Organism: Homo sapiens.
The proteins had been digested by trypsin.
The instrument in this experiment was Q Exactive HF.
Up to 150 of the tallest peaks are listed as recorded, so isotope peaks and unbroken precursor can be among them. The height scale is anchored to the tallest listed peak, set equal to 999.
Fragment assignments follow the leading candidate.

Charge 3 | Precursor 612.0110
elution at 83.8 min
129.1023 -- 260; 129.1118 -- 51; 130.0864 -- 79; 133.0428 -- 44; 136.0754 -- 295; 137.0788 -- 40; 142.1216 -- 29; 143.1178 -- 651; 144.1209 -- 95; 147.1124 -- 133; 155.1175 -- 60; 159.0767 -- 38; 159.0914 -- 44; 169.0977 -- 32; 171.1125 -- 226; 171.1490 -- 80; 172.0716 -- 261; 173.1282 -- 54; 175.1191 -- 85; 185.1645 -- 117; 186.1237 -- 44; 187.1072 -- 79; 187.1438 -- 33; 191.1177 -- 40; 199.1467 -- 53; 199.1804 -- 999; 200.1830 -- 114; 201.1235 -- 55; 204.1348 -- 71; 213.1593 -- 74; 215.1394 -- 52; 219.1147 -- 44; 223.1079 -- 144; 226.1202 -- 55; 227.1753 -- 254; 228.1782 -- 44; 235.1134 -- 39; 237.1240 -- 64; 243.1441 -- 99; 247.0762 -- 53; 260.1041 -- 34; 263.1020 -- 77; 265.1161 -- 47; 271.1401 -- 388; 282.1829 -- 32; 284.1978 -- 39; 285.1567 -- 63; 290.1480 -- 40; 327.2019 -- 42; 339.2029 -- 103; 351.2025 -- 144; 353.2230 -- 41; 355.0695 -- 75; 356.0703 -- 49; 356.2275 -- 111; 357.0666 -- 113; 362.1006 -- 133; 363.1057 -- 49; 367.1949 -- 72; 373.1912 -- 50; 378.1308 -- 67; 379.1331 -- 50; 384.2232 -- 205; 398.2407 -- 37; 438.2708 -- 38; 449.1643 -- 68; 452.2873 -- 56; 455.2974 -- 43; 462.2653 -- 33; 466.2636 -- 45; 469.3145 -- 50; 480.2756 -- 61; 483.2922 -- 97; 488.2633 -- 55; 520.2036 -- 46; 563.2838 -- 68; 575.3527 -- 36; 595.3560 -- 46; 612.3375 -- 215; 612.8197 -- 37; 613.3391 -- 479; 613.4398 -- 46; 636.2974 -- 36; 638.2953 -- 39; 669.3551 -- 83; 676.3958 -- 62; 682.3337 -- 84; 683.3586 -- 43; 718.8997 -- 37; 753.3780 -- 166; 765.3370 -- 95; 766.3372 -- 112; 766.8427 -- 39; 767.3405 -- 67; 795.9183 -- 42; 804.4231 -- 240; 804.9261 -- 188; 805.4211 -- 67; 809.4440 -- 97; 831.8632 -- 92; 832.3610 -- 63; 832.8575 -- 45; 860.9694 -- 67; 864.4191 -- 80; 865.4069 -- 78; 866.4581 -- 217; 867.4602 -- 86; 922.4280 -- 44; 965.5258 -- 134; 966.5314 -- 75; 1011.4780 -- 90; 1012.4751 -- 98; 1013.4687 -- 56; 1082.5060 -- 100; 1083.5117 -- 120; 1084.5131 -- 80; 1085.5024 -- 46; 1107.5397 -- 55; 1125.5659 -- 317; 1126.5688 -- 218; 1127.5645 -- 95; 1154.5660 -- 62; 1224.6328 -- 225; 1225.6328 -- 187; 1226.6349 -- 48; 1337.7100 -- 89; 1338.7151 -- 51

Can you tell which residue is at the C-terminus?
Residue: lysine (K).

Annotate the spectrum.
m/z 129.1023: y1-H2O
m/z 130.0864: y1-NH3
m/z 133.0428: immonium C(cam)
m/z 147.1124: y1
m/z 186.1237: y2-H2O
m/z 187.1072: y2-NH3
m/z 199.1804: a2
m/z 200.1830: a2 M+1
m/z 204.1348: y2
m/z 227.1753: b2
m/z 228.1782: b2 M+1
m/z 271.1401: internal-GNV
m/z 284.1978: b3
m/z 285.1567: internal-LGN
m/z 327.2019: internal-NVL
m/z 351.2025: y3
m/z 373.1912: internal-LVC[Carbamidomethyl]
m/z 384.2232: internal-LGNV
m/z 398.2407: b4
m/z 480.2756: b5-NH3
m/z 488.2633: y4
m/z 563.2838: y9^2
m/z 669.3551: y11^2
m/z 682.3337: y5
m/z 718.8997: y12^2
m/z 753.3780: y6
m/z 795.9183: y14-NH3^2
m/z 804.4231: y14^2
m/z 804.9261: y14^2 M+1
m/z 805.4211: y14^2 M+2
m/z 860.9694: y15^2
m/z 866.4581: y7
m/z 867.4602: y7 M+1
m/z 965.5258: y8
m/z 966.5314: y8 M+1
m/z 1125.5659: y9
m/z 1126.5688: y9 M+1
m/z 1127.5645: y9 M+2
m/z 1224.6328: y10
m/z 1225.6328: y10 M+1
m/z 1226.6349: y10 M+2
m/z 1337.7100: y11
m/z 1338.7151: y11 M+1

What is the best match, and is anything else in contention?
* LLGNVLVC[Carbamidomethyl]VLAH[Carbamidomethyl]HFGK | very likely

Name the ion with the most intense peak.
The m/z 199.1804 peak is a2, meaning the first 2 residues (LL), charge 1+, minus CO.

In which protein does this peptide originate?
Hemoglobin subunit beta (HBB, P68871), residues 106 to 121.

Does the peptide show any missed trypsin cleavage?
No, none.